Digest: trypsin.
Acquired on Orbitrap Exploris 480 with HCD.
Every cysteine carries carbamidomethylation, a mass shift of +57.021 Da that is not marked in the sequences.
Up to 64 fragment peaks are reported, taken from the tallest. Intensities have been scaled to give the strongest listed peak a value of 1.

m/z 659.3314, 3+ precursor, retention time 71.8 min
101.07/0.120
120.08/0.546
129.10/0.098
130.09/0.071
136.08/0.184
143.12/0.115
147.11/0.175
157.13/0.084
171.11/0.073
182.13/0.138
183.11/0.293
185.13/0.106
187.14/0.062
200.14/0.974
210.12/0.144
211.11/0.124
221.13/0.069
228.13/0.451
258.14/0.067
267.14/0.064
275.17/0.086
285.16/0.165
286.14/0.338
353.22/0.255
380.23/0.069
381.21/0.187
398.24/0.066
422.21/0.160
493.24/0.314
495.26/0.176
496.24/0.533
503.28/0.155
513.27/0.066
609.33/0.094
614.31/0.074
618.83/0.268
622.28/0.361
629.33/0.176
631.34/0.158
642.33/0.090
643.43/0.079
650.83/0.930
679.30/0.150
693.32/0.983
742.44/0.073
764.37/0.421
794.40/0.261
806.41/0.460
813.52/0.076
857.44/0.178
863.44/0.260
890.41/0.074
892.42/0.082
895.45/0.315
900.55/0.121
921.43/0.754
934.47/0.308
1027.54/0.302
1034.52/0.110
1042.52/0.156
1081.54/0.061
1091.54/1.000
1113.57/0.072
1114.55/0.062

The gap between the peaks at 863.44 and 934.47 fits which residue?
Observed difference: 71.03. Matching residue: alanine (A). Residue mass: 71.04.

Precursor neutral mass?
1974.972 Da; that is (m/z − 1.00728) times 3.

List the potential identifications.
AIHAQGGEVAFTYQGDALK (99%)

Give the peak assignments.
* 147.11 = y1
* 503.28 = y5
* 631.34 = y6
* 794.40 = y7
* 895.45 = y8
* 1042.52 = y9
* 185.13 = b2
* 764.37 = b8
* 863.44 = b9
* 934.47 = b10
* 1081.54 = b11
* 129.10 = y1-18
* 130.09 = y1-17
* 614.31 = y6-17
* 157.13 = a2
* 286.14 = int(GEV)
* 101.07 = Imm-Q
* 120.08 = Imm-F
* 136.08 = Imm-Y
Likely co-fragmented peptide: QVGLDIAEAM[Oxidation]QK [z=2] - b2 228.13, y2 275.17, b3 285.16, b4 398.24, y3 422.21, y4 493.24, b5 513.27, y5 622.28, y6 693.32, y7 806.41, y8 921.43, y9 1034.52, y10 1091.54